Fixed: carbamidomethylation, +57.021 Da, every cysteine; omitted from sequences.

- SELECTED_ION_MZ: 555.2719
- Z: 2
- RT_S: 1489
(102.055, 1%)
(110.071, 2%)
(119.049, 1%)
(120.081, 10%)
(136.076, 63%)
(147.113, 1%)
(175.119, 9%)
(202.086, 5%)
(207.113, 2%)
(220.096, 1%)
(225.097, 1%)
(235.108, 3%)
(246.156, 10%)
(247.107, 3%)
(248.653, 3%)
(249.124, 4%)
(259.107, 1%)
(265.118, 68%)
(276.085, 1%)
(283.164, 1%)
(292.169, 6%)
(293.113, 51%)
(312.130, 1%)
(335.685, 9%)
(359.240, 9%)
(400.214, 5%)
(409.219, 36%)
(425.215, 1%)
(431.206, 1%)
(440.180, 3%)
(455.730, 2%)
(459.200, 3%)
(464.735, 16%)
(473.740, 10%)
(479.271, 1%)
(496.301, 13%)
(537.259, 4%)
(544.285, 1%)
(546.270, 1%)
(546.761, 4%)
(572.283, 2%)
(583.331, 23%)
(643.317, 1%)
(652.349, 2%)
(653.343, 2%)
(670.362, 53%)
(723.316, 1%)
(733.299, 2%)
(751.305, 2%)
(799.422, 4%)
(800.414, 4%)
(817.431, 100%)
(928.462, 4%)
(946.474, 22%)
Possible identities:
  YEFSSHIAR 99%
Formula: C50H72N14O15 | Calculated monoisotopic mass: 1108.5302 Da | Bond coverage: 8 of 8 | Residues whose order the peaks leave open: none
Peak identities:
175.119	y1
246.156	y2
359.240	y3
496.301	y4
248.653	y4^2+
583.331	y5
292.169	y5^2+
670.362	y6
335.685	y6^2+
817.431	y7
409.219	y7^2+
946.474	y8
473.740	y8^2+
293.113	b2
440.180	b3
751.305	b6
479.271	y4-NH3
283.164	y5-H2O^2+
652.349	y6-H2O
799.422	y7-H2O
400.214	y7-H2O^2+
928.462	y8-H2O
464.735	y8-H2O^2+
733.299	b6-H2O
265.118	a2
546.270	p-H2O^2+
546.761	p-NH3^2+
207.113	int(FS-CO)
225.097	int(SH)
235.108	int(FS)
312.130	int(SSH)
425.215	int(SSHI)
459.200	int(FSSH)
102.055	imm. E
110.071	imm. H
120.081	imm. F
136.076	imm. Y

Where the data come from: Sample conditions: run type: standard. Which fragmentation method? HCD. Material: synthetic peptides.